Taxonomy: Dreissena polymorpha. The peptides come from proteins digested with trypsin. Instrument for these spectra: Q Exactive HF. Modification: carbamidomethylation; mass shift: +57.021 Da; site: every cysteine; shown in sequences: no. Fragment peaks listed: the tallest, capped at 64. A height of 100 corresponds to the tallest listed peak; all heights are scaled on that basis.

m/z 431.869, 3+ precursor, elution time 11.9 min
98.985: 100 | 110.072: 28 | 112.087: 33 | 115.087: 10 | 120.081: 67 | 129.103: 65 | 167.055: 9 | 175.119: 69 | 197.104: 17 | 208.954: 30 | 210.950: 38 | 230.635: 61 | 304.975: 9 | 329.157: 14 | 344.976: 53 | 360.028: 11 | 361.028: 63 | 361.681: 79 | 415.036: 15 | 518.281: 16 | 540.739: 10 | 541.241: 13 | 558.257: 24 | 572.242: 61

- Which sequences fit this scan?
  {"GRDQDFDRER": 0.99}

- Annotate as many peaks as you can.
  y1	175.119
y3++	230.635
y5++	361.681
y8++	540.739
b3	329.157
b5	572.242
y4-NH3	558.257
b2-NH3	197.104
immonium R-NH3	112.087
immonium F	120.081
y8++ iso1	541.241

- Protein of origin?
  RRM domain-containing protein (DPMN_064743, A0A9D4CCS4), residues 227 to 236.

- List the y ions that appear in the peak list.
  y1, y3, y5 and y8.

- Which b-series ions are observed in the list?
  b3 and b5.

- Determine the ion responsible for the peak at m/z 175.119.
  Identity of m/z 175.119: y1 - the last residue (R), charge 1+.